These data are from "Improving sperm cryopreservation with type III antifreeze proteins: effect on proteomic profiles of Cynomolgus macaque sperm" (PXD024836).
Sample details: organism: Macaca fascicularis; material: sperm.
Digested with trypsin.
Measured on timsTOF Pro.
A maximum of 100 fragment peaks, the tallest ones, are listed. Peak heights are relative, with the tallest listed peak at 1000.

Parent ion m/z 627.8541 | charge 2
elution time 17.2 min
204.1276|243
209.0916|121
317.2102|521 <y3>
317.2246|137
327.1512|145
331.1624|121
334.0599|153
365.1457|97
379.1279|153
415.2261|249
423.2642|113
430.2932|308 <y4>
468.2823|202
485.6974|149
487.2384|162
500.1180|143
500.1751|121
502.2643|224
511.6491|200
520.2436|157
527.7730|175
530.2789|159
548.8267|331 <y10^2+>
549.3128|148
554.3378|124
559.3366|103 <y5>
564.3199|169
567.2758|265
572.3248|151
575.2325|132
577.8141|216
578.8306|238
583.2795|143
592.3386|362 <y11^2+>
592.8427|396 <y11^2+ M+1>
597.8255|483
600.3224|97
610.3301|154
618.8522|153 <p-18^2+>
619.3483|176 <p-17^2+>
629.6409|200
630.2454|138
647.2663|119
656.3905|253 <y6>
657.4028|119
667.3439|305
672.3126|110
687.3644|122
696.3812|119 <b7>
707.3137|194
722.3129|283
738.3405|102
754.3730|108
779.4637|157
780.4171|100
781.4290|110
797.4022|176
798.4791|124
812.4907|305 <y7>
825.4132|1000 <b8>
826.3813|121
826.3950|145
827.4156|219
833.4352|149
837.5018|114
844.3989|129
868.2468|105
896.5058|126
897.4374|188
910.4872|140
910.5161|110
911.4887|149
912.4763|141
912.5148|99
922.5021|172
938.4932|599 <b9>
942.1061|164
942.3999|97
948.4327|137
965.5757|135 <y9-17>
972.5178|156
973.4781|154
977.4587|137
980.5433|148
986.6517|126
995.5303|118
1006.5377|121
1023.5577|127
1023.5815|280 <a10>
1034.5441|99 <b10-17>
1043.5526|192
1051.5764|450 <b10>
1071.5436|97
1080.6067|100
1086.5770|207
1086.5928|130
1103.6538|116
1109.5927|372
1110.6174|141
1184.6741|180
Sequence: ASNGLRPEILGK
Confidence: 0.99
Also possible: nothing close
Formula: C54H95N17O17
Mass error: -12.4 ppm
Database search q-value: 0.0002
Observed mass: 1253.694 Da